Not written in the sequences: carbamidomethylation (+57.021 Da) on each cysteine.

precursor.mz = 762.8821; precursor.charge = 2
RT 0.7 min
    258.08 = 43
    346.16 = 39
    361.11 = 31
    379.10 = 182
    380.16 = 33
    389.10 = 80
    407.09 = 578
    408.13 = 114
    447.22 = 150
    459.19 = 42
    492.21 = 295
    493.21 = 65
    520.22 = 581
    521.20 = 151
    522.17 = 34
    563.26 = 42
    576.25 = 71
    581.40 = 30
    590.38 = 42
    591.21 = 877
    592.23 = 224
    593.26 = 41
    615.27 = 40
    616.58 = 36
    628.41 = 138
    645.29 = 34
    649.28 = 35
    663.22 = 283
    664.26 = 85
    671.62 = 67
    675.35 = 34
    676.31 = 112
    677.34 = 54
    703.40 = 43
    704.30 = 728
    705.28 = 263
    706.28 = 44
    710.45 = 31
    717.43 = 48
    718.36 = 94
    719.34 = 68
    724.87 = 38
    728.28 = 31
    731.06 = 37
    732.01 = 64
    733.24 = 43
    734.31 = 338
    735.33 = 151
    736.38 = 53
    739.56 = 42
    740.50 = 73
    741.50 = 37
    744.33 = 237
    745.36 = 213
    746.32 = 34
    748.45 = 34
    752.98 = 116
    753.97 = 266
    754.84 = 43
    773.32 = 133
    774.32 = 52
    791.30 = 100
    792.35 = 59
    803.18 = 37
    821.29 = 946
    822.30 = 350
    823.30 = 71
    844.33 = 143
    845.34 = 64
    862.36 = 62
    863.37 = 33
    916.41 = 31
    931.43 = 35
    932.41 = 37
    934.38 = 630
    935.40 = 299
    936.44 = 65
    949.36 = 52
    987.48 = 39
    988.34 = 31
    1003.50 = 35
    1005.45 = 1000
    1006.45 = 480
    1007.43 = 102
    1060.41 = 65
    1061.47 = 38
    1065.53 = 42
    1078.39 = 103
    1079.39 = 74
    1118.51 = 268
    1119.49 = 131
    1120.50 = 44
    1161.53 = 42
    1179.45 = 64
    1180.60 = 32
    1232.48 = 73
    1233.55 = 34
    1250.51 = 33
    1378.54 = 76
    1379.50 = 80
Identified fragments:
ion	m/z
y3	346.16
y4	447.22
y5	576.25
y6	663.22
y7	734.31
y8	821.29
y9	934.38
y10	1005.45
y11	1118.51
y12++	628.41
b4	407.09
b5	520.22
b6	591.21
b7	704.30
b8	791.30
b9	862.36
b10	949.36
b11	1078.39
b12	1179.45
b13	1250.51
b14	1378.54
y2-NH3	258.08
y6-H2O	645.29
y9-H2O	916.41
y10-H2O	987.48
b4-H2O	389.10
b8-H2O	773.32
b9-H2O	844.33
b10-H2O	931.43
b10-NH3	932.41
b11-H2O	1060.41
b12-H2O	1161.53
b13-H2O	1232.48
a4	379.10
a5	492.21
a6	563.26
a7	676.31
precursor-H2O++	753.97
b4 isotope	408.13
b5 isotope	521.20
b6 isotope	592.23
y6 isotope	664.26
b7 isotope	705.28
y7 isotope	735.33
b8 isotope	792.35
y8 isotope	822.30
b9 isotope	863.37
y9 isotope	935.40
y10 isotope	1006.45
b11 isotope	1079.39
y11 isotope	1119.49
b12 isotope	1180.60
b14 isotope	1379.50
Call: [-17.0265]-QASHLALSASETAQK (confident, 99%)
Mods: cyclisation to pyroglutamate on the N-terminus | Monoisotopic mass: 1523.7580 Da | Precursor mass error: -5.5 ppm | Matched intensity: 81% | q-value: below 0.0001 | Measured neutral mass: 1523.750 Da | Stretches of unproven order: Q1-S3

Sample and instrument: The peptides come from proteins digested with trypsin. Tandem mass spectra were obtained on LTQ Orbitrap Velos. Fragments were measured at unit resolution, so match them within 0.5 m/z.